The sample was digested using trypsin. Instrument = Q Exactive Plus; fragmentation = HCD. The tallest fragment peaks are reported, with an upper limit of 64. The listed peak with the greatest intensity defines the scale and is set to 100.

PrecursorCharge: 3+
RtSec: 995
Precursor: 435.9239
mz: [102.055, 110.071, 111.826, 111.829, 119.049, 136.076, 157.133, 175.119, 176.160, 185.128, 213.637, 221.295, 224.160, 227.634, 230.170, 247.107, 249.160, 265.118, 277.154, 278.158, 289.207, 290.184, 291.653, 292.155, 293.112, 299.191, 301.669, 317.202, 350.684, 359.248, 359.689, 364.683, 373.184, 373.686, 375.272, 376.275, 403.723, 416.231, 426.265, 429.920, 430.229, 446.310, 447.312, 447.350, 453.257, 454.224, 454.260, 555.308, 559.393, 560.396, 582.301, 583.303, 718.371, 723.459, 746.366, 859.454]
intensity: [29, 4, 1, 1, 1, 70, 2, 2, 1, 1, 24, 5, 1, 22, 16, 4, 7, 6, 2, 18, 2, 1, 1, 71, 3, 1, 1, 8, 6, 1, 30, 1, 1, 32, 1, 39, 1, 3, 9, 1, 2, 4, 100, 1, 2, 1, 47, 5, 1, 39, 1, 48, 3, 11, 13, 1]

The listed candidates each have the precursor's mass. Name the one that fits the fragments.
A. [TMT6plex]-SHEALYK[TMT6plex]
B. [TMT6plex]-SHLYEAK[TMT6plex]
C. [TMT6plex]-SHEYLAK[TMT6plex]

C = [TMT6plex]-SHEYLAK[TMT6plex].

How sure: 99%
Peaks accounted for: {"y2": 447.312, "b3 2+": 292.155, "imm. Y": 136.076, "b3": 583.303, "b2": 454.260, "y3": 560.396, "y1": 376.275, "b4 2+": 373.686, "imm. E": 102.055, "b2 2+": 227.634, "whole tag": 230.170, "b4": 746.366, "y4": 723.459, "a2": 426.265, "b1": 317.202, "int YL-CO": 249.160, "int EY-CO": 265.118, "a3": 555.308, "imm. H": 110.071, "a4": 718.371, "int EY": 293.112, "b5 2+": 430.229, "int YL": 277.154, "int LA-CO": 157.133, "a1": 289.207, "int LA": 185.128, "y1-NH3": 359.248, "y2 2+": 224.160, "precursor-H2O 3+": 429.920, "b4-H2O 2+": 364.683, "b5": 859.454}